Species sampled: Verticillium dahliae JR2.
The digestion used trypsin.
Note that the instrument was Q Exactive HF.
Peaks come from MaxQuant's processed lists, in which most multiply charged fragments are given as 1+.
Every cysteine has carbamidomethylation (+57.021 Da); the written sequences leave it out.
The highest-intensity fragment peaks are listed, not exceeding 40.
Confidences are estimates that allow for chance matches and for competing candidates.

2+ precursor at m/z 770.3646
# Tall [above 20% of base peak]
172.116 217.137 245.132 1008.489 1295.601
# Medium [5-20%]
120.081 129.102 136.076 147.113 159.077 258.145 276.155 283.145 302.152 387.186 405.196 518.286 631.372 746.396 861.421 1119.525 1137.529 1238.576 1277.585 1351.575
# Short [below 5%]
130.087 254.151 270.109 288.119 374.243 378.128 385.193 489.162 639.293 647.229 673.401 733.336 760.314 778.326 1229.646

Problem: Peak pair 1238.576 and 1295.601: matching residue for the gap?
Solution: The separation is 57.025, consistent with glycine (G) at residue mass 57.021.

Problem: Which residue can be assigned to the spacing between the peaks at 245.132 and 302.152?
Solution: The gap amounts to 57.020; the matching residue is glycine (G) at residue mass 57.021.

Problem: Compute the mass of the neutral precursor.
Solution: Result 1538.715 Da; calc: (m/z − 1.00728) × 2.

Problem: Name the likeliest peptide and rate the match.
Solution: MLGTEFDDLIEEK
Confidence: 0.99

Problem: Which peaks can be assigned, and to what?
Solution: 120.081: imm F, 129.102: y1-H2O, 130.087: y1-NH3, 147.113: y1, 159.077: int. GT, 217.137: a2, 245.132: b2, 258.145: y2-H2O, 270.109: int. GTE-H2O, 276.155: y2, 288.119: int. GTE, 302.152: b3, 378.128: int. FDD, 385.193: b4-H2O, 387.186: y3-H2O, 405.196: y3, 518.286: y4, 631.372: y5, 639.293: y11-H2O^2+, 746.396: y6, 861.421: y7, 1008.489: y8, 1119.525: y9-H2O, 1137.529: y9, 1238.576: y10, 1277.585: y11-H2O, 1295.601: y11

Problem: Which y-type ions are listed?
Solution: y1, y2, y3, y4, y5, y6, y7, y8, y9, y10 and y11.

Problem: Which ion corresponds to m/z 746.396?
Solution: The signal at m/z 746.396 corresponds to y6, namely the last 6 residues (DLIEEK), charge 1+.